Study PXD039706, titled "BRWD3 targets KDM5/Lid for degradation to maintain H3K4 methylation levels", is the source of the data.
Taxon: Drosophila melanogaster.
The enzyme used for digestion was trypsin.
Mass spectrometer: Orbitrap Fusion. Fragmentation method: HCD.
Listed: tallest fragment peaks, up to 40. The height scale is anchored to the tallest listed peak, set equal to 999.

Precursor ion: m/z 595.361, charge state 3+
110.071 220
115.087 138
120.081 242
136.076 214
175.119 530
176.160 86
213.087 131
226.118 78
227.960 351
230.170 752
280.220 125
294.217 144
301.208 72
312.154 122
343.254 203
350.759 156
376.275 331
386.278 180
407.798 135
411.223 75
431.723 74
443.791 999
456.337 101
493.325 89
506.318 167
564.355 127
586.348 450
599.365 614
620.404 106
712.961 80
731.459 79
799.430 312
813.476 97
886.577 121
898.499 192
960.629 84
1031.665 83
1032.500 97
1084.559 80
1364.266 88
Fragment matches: 175.119 -> y1; 213.087 -> internal PD; 230.170 -> whole tag; 294.217 -> b1++; 312.154 -> internal DVP; 350.759 -> b2++; 386.278 -> b3++; 411.223 -> internal VPDV; 443.791 -> b4++; 493.325 -> b5++; 599.365 -> b7++; 799.430 -> y7; 886.577 -> b4; 898.499 -> y8; 1084.559 -> y10
Top candidate: (tmt)-K(tmt)IADVPDVVVDR (99%)
Chemical formula: C74[13C]8H140N18[15N]2O23; Calculated monoisotopic mass: 1783.0609 Da; Bonds covered: 7 of 11; Species: Drosophila melanogaster; Neutral mass: 1783.061 Da; Order taken from the database: P6-D7, V8-D11